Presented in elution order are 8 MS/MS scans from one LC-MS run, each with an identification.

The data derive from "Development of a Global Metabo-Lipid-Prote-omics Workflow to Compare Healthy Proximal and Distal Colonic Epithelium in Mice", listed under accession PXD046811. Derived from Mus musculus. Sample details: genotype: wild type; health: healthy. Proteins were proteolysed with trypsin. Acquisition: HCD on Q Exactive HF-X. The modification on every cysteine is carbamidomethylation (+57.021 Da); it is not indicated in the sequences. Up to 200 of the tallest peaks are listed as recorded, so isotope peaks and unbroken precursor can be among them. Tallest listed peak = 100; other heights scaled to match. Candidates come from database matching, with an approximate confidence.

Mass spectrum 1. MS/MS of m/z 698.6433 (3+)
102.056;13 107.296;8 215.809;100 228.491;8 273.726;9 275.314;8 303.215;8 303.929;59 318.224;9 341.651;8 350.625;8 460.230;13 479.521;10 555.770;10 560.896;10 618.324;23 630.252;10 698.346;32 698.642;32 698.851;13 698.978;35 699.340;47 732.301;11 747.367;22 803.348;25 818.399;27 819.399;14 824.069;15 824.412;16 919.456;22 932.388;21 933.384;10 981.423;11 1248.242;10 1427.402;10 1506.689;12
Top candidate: RMQNDSAENETAEGEEKR
Chance of being right: 90%
Precursor mass error: +0.0 ppm | Protein: Caldesmon 1 (Cald1, E9QA15)
Annotation: 698.978 p+++ 13C, 698.642 p+++, 818.399 y7, 803.348 b7, 618.324 y5, 919.456 y8, 747.367 y6, 932.388 b8, 819.399 y7 13C, 102.056 immonium E, 460.230 y8++, 732.301 b6, 933.384 b8 13C, 630.252 b11-NH3++, 303.215 y2

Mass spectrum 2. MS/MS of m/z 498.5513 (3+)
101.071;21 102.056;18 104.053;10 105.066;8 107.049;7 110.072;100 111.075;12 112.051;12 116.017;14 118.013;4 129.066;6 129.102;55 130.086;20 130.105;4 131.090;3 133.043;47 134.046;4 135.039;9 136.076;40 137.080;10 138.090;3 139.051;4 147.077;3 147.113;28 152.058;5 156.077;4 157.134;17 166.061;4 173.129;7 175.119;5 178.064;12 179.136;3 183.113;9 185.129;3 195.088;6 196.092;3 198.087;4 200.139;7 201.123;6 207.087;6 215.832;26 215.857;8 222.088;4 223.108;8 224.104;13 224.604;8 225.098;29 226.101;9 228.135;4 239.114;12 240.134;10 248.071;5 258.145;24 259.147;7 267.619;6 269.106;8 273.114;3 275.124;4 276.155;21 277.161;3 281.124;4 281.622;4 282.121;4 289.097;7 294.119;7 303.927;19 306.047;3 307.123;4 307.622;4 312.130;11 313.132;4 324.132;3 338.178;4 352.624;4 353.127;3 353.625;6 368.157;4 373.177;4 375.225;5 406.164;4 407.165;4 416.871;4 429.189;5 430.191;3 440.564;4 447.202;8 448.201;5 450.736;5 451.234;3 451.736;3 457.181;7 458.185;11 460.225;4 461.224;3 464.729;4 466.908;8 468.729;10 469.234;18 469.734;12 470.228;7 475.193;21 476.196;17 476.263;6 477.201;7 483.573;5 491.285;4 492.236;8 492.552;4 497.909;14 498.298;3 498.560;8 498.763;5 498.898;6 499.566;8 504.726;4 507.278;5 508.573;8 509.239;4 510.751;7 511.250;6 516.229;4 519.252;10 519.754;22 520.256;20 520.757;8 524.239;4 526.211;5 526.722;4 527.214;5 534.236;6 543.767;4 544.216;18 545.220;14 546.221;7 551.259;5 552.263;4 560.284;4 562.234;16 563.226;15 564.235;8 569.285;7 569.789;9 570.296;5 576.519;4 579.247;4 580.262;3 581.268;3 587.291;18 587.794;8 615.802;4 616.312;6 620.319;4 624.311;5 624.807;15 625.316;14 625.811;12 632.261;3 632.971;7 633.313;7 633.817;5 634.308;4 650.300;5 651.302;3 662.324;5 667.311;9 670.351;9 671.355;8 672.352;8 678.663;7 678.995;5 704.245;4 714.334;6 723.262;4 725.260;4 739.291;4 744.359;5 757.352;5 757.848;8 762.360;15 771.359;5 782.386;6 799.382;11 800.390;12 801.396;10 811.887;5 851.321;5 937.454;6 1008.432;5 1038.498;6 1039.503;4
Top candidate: CCCLRPQESQR
Chance of being right: 90%
Precursor mass error: -0.8 ppm | Protein: F-box only protein 38 (Fbxo38, Q8BMI0)
Annotation: 133.043 a1, 101.071 immonium Q, 587.291 y9++, 102.056 immonium E, 544.216 b8-NH3++, 519.252 y4, 667.311 y10++, 587.794 y9++ 13C, 175.119 y1, 450.736 y7++, 744.359 y6, 507.278 y8++, 134.046 a1 13C, 492.552 p-H2O+++, 451.234 y7++ 13C, 451.736 y7++ 13C2
Likely also present: HSSYSCQVTHEGHTVEK/4 at m/z 497.22, with 147.113 y1, 225.098 b2, 276.155 y2, 312.130 b3, 375.225 y3, 475.193 b4, 670.351 y6

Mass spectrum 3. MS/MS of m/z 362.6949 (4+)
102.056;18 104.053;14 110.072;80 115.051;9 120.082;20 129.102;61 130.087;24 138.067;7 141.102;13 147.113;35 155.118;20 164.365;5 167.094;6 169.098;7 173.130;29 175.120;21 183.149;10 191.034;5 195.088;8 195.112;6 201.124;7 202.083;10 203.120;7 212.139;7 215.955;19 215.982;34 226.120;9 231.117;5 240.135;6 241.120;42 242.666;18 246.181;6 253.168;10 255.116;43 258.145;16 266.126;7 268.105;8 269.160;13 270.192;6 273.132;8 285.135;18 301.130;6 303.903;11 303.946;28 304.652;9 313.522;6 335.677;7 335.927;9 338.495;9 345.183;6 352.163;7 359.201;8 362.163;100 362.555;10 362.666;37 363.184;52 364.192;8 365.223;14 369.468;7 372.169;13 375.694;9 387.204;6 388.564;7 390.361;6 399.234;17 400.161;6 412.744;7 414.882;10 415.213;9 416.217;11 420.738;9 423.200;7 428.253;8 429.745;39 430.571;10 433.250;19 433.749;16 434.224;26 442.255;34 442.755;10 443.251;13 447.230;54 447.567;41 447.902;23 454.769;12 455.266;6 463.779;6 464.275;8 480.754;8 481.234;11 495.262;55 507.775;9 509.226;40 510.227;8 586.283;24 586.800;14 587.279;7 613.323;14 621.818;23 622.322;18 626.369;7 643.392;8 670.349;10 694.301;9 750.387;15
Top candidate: LRELNKEMASEK
Chance of being right: 99%
Precursor mass error: +0.3 ppm | Protein: Ribosome-binding protein 1 (Rrbp1, Q99PL5)
Annotation: 129.102 y1-H2O, 147.113 y1, 442.255 b7++, 434.224 y4, 130.087 y1-NH3, 433.250 b7-H2O++, 102.056 immonium E, 399.234 b3, 433.749 b7-H2O++ 13C, 258.145 y2-H2O, 104.053 immonium M, 586.800 b10++, 416.217 y4-H2O, 442.755 b7++ 13C, 253.168 b2-NH3, 507.775 b8++, 694.301 y6, 626.369 b5, 345.183 y3-H2O, 270.192 b2

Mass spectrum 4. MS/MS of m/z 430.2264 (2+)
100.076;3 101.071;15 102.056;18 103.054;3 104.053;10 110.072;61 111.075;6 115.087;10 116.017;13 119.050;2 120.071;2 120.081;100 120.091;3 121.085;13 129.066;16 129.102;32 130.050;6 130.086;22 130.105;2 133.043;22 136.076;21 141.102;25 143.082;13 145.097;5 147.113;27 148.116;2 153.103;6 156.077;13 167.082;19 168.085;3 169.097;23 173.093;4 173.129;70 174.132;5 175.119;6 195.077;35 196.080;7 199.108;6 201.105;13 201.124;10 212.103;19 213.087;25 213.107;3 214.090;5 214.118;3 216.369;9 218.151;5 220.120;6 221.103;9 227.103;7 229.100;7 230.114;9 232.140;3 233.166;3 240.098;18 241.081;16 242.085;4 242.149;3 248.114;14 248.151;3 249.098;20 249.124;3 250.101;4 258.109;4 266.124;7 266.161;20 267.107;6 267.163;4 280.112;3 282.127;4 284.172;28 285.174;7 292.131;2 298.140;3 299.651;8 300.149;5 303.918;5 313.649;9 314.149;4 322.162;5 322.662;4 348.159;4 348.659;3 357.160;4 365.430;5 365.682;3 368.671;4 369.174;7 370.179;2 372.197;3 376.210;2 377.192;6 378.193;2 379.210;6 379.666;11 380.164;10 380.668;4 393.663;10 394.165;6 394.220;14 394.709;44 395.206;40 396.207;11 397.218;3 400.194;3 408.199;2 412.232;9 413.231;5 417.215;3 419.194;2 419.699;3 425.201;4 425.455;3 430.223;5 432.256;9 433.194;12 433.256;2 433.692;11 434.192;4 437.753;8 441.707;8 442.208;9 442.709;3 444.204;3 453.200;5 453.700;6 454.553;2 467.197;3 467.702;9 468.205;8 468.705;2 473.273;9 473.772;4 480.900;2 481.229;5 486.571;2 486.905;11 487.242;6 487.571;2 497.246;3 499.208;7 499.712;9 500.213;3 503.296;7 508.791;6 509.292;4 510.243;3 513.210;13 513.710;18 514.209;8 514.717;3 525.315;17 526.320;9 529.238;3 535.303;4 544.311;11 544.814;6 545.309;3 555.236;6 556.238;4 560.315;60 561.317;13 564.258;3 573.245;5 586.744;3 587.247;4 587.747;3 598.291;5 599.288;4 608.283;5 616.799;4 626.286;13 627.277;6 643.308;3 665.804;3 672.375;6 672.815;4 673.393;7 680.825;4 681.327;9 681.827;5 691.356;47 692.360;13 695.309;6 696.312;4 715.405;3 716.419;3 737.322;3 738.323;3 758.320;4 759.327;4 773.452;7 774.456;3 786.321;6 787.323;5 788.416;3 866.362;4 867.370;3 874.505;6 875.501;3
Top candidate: APMGAGISR
Chance of being right: 99%
Precursor mass error: +0.1 ppm | Protein: Phosphopentomutase (Pgm2, Q7TSV4)
Annotation: 560.315 y6, 691.356 y7, 394.709 y8++, 141.102 a2, 169.097 b2, 692.360 y7 13C, 561.317 y6 13C, 104.053 immonium M, 432.256 y4, 503.296 y5, 175.119 y1, 430.223 p++, 357.160 b4, 282.127 b3-H2O, 788.416 y8, 433.256 y4 13C

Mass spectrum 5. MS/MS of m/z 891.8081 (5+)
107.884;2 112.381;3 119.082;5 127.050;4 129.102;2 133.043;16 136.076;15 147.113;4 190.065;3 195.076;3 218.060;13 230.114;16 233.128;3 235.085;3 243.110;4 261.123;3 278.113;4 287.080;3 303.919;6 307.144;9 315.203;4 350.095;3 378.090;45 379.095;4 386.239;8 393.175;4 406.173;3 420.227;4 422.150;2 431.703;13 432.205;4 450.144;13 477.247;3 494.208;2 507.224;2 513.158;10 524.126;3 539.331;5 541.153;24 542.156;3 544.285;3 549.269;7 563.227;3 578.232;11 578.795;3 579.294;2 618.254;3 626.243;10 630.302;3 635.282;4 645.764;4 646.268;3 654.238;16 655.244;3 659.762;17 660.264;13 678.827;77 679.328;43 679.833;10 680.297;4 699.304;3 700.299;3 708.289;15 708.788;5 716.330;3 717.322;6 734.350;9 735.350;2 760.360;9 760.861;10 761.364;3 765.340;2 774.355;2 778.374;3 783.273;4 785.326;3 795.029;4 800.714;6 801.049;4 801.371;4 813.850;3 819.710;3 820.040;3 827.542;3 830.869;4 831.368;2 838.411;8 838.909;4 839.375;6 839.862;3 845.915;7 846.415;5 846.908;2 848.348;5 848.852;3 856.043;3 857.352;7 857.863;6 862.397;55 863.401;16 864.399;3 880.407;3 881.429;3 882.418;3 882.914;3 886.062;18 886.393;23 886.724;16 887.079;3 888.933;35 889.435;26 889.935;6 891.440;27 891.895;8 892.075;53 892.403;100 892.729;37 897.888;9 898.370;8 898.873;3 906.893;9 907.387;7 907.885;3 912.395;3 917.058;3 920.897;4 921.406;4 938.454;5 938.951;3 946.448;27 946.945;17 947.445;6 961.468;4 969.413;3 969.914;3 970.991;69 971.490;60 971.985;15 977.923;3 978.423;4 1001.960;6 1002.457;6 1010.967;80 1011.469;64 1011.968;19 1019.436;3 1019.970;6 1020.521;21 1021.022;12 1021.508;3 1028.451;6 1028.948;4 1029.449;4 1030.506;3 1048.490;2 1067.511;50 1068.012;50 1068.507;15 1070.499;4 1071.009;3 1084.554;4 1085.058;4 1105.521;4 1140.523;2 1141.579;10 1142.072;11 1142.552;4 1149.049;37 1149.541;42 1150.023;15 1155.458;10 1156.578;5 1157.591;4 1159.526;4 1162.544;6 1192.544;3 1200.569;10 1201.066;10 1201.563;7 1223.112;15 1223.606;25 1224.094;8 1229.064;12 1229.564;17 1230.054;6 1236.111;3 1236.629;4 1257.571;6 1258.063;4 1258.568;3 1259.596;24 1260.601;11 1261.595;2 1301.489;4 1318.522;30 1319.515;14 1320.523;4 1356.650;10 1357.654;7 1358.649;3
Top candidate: QIHMVHKPDEDTDMYNTPYTYNAGLYNSPYSAQSHPAAK
Chance of being right: 90%
Precursor mass error: +0.7 ppm
Annotation: 136.076 immonium Y, 1201.066 y22++ 13C, 1200.569 y22++, 760.861 y14++, 386.239 y4, 845.915 y16++, 1201.563 y22++ 13C2, 1028.451 b17++, 839.375 b14++, 800.714 y22+++, 1156.578 y11, 846.415 y16++ 13C, 938.454 y18++, 801.049 y22+++ 13C, 921.406 b15++ 13C, 978.423 b16++ 13C, 147.113 y1, 1028.948 b17++ 13C, 1070.499 y20++, 920.897 b15++, 1029.449 b17++ 13C2, 761.364 y14++ 13C, 969.413 b16-NH3++, 938.951 y18++ 13C, 1019.436 b17-H2O++, 578.795 y11++, 977.923 b16++, 969.914 b16-NH3++ 13C, 881.429 y17++, 1071.009 y20++ 13C, 912.395 b15-NH3++, 579.294 y11++ 13C, 765.340 b13-NH3++, 129.102 y1-H2O
Likely also present: CGCYIEDTRYPPGGSVPTDEICK/3 at m/z 892.06, with 218.060 b2, 307.144 y2, 378.090 b3, 420.227 y3, 541.153 b4, 549.269 y4, 654.238 b5, 862.397 y7, 961.468 y8, 1105.521 y10, 1155.458 b9, 1162.544 y11, 1259.596 y12, 1318.522 b10, 1356.650 y13

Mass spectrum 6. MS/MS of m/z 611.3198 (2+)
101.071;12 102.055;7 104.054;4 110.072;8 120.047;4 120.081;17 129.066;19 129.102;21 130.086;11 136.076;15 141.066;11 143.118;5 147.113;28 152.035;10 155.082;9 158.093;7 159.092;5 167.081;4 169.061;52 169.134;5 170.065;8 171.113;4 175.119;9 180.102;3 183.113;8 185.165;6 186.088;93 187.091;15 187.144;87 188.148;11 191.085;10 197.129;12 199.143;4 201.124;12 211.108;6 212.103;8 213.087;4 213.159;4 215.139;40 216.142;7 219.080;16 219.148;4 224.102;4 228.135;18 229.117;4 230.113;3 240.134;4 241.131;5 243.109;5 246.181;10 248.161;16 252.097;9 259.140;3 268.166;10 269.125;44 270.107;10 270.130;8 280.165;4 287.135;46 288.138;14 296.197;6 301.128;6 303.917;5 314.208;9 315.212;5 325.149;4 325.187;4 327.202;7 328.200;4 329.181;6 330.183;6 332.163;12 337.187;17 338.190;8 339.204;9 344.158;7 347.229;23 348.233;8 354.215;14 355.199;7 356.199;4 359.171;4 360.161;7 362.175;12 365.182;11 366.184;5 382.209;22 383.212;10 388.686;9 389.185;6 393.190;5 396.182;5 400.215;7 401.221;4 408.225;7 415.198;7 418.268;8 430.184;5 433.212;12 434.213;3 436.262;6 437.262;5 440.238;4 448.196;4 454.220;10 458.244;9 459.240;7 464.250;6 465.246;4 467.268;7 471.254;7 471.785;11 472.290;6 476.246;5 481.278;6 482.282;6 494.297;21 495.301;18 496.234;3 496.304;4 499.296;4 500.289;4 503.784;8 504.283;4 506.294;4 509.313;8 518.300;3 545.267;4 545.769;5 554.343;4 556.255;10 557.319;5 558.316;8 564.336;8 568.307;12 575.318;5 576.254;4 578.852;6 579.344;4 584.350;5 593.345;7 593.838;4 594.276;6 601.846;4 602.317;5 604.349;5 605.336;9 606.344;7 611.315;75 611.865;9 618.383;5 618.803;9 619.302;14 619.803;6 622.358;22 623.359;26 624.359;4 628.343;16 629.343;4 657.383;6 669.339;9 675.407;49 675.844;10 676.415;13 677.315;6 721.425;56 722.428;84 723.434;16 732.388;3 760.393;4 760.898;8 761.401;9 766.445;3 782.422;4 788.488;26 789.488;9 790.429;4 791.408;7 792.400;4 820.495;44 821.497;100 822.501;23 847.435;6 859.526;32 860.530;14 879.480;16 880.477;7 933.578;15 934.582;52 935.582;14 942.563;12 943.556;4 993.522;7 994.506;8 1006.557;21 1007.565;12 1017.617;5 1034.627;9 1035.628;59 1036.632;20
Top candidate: EVNPLLYSMR
Chance of being right: 90%
Precursor mass error: +2.2 ppm | Protein: Z-DNA-binding protein 1 (Zbp1, Q9QY24)
Annotation: 879.480 y7, 136.076 immonium Y, 201.124 a2, 556.255 y4, 175.119 y1, 669.339 y5, 102.055 a1, 158.093 y1-NH3, 880.477 y7 13C, 993.522 y8, 211.108 b2-H2O, 602.317 p-H2O++, 393.190 y3, 104.054 immonium M, 229.117 b2, 440.238 y7++, 325.149 b3-H2O, 782.422 y6
Likely also present: TLM(+15.99)ALGSLAVTK/2 at m/z 610.85, with 147.113 y1, 215.139 b2, 248.161 y2, 347.229 y3, 362.175 b3, 418.268 y4, 433.212 b4, 618.383 y6, 675.407 y7, 788.488 y8, 859.526 y9, 1006.557 y10

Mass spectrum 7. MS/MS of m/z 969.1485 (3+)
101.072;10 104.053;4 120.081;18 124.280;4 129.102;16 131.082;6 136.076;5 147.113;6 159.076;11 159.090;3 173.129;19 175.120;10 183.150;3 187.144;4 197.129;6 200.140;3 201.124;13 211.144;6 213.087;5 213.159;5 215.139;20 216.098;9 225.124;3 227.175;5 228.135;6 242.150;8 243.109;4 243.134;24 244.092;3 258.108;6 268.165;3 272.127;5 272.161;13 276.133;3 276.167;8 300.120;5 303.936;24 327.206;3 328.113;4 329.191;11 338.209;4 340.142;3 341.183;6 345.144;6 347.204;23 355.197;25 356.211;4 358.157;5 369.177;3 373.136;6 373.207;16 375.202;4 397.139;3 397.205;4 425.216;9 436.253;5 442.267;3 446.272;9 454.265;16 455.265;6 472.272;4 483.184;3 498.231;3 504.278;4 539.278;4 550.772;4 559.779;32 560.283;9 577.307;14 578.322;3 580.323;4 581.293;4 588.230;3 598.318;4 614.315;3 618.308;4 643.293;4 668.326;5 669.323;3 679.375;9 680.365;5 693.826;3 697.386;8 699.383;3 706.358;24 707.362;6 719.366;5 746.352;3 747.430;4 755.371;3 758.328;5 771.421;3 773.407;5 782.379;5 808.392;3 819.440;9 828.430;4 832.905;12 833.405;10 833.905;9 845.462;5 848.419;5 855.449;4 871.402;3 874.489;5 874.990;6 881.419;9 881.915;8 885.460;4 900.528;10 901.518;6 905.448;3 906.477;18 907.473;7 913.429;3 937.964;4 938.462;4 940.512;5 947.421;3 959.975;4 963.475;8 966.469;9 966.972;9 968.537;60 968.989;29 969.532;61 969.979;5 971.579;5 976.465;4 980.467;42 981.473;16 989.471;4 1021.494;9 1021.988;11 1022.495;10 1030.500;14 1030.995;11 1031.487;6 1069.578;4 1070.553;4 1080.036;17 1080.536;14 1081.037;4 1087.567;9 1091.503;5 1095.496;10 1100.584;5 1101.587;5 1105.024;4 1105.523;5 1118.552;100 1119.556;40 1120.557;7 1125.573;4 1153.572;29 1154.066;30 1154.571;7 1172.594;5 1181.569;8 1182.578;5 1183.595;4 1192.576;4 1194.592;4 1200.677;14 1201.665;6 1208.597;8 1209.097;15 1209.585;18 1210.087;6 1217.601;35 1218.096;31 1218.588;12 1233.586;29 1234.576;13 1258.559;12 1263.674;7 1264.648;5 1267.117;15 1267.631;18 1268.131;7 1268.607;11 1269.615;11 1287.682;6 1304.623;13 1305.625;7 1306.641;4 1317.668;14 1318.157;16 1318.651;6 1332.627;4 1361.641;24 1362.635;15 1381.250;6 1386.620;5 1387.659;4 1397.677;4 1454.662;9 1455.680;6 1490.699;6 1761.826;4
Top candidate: ELIQNVKDFLSQEGADPDSIEMVATR
Chance of being right: 99%
Precursor mass error: +2.1 ppm | Protein: Laminin subunit beta-2 (Lamb2, Q61292)
Annotation: 1118.552 y10, 1119.556 y10 13C, 559.779 y10++, 1233.586 y11, 1361.641 y13, 706.358 y6, 243.134 b2, 347.204 y3, 215.139 a2, 173.129 int LS-CO, 120.081 immonium F, 906.477 y8, 1362.635 y13 13C, 1267.117 y23-NH3++, 1200.677 b10, 577.307 y5, 201.124 int LS, 272.161 int VAT, 1304.623 y12, 329.191 y3-H2O, 101.072 immonium Q, 175.120 y1, 1022.495 y9 13C, 679.375 b6-H2O, 560.283 y10++ 13C, 819.440 y7, 446.272 y4, 1021.494 y9, 216.098 int SQ, 1087.567 b9, 963.475 p-NH3+++, 242.150 int IQ, 276.167 y2, 697.386 b6, 907.473 y8 13C, 1305.625 y12 13C, 1120.557 y10 13C2, 455.265 int IQNV, 345.144 int SQE, 1287.682 b11, 373.136 int EGAD, 1490.699 y14, 707.362 y6 13C, 258.108 int QE, 680.365 b6-NH3, 300.120 int PDS, 940.512 b8, 213.087 int DP, 1105.523 y20++ 13C, 227.175 int LI, 104.053 immonium M, 243.109 int QN, 1069.578 b9-H2O, 581.293 b5-NH3, 550.772 y10-H2O++, 1105.024 y20++, 828.430 b15-NH3++, 328.113 int DPD, 598.318 b5, 338.209 b3-H2O, 1070.553 b9-NH3, 699.383 b12-H2O++, 244.092 int GAD, 225.124 b2-H2O

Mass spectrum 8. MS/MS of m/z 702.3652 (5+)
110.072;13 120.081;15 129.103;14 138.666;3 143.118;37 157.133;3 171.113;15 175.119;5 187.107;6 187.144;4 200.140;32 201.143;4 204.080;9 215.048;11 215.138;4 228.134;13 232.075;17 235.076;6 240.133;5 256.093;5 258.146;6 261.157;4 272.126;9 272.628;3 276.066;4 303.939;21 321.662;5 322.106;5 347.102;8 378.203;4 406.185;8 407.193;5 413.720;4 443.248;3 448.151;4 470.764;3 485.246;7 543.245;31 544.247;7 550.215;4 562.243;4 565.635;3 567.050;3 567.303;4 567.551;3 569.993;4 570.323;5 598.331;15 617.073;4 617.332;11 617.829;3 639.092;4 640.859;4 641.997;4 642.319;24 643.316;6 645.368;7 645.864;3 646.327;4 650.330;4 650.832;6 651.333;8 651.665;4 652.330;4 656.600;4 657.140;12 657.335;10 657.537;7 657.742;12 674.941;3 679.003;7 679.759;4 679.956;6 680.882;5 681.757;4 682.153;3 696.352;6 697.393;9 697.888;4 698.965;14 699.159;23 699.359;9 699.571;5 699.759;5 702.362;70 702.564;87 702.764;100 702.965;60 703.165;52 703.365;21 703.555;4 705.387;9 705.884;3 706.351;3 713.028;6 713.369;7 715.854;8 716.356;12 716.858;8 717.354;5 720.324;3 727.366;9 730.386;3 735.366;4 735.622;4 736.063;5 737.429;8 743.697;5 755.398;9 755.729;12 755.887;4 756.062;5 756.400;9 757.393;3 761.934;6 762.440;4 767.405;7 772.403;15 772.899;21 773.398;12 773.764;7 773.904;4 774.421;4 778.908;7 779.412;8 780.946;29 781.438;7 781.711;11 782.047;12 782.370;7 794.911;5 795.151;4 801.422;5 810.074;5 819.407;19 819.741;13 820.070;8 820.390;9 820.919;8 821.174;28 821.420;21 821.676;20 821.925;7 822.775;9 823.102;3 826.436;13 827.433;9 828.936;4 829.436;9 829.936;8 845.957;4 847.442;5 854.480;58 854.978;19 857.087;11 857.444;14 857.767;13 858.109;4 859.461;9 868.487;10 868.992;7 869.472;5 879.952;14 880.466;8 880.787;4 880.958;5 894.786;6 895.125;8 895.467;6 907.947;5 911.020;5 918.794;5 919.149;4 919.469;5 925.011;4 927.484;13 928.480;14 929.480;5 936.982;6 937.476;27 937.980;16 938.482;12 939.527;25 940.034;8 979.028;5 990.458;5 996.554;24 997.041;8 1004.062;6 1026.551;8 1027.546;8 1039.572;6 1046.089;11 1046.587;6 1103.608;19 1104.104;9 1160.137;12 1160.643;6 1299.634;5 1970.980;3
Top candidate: NISQKDIEDSIKGELSGHFEDLLLAIVHCAR
Chance of being right: 99%
Precursor mass error: +2.0 ppm | Protein: Annexin A3 (Anxa3, O35639)
Annotation: 702.764 p^5 13C2, 702.564 p^5 13C, 702.362 p^5, 702.965 p^5 13C3, 200.140 a2, 543.245 y4, 939.527 y8, 642.319 y5, 819.407 b22+++, 120.081 immonium F, 698.965 p-NH3^5, 928.480 b8, 110.072 immonium H, 819.741 b22+++ 13C, 228.134 b2, 826.436 y7, 782.047 b21+++ 13C, 781.711 b21+++, 857.087 b23+++, 705.387 y12++, 827.433 y7 13C, 755.398 y6, 272.126 y4++, 779.412 y13++ 13C, 820.070 b22+++ 13C2, 895.125 b24+++ 13C, 406.185 y3, 651.333 b18+++, 544.247 y4 13C, 778.908 y13++, 258.146 int LSG, 895.467 b24+++ 13C2, 713.028 y19+++, 894.786 b24+++, 321.662 y5++, 847.442 y14++, 240.133 int LSG-H2O, 175.119 y1, 919.469 y16++, 907.947 b17++, 929.480 b8 13C, 651.665 b18+++ 13C, 378.203 y6++, 413.720 y7++, 201.143 a2 13C, 640.859 y11++, 706.351 b13-NH3++, 705.884 y12++ 13C, 272.628 y4++ 13C
Likely also present: ACDTLLMCIVTVMNHGLR/3 at m/z 702.01, with 232.075 b2, 347.102 b3, 448.151 b4, 727.366 y6, 927.484 y8, 1026.551 y9